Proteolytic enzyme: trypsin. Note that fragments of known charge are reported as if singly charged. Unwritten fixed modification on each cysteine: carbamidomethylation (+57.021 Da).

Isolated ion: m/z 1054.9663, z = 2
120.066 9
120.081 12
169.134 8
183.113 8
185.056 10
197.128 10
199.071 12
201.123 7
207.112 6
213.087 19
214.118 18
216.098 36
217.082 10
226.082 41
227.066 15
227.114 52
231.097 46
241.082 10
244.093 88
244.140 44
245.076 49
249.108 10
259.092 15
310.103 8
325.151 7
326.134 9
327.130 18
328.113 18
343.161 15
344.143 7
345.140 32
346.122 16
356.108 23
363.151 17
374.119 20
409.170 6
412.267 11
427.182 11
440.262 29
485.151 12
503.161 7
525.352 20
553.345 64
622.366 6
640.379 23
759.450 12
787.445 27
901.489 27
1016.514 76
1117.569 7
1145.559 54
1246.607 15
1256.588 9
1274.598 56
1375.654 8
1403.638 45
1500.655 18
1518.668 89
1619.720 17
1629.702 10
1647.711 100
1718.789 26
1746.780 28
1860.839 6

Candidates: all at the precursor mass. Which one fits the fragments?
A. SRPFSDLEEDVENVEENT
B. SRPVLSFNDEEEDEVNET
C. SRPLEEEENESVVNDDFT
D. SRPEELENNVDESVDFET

SRPVLSFNDEEEDEVNET, listed as B.

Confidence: high, 99%
Peak identities: 120.066 = y1; 249.108 = y2; 363.151 = y3; 244.140 = b2; 440.262 = b4; 553.345 = b5; 640.379 = b6; 787.445 = b7; 901.489 = b8; 1016.514 = b9; 1145.559 = b10; 1274.598 = b11; 1403.638 = b12; 1518.668 = b13; 1647.711 = b14; 1746.780 = b15; 1860.839 = b16; 231.097 = y2-H2O; 345.140 = y3-H2O; 346.122 = y3-NH3; 227.114 = b2-NH3; 622.366 = b6-H2O; 1256.588 = b11-H2O; 1500.655 = b13-H2O; 1629.702 = b14-H2O; 412.267 = a4; 525.352 = a5; 759.450 = a7; 1117.569 = a10; 1246.607 = a11; 1375.654 = a12; 1619.720 = a14; 1718.789 = a15; 169.134 = internal-PV-CO; 183.113 = internal-LS-H2O; 197.128 = internal-PV; 201.123 = internal-LS; 214.118 = internal-VN; 216.098 = internal-NE-CO; 217.082 = internal-DE-CO; 226.082 = internal-NE-H2O; 227.066 = internal-DE-H2O; 241.082 = internal-EE-H2O; 244.093 = internal-NE; 245.076 = internal-DE; 259.092 = internal-EE; 325.151 = internal-EVN-H2O; 326.134 = internal-DEV-H2O; 343.161 = internal-EVN; 344.143 = internal-DEV; 356.108 = internal-DEE-H2O; 374.119 = internal-DEE; 503.161 = internal-DEEE; 120.081 = immonium F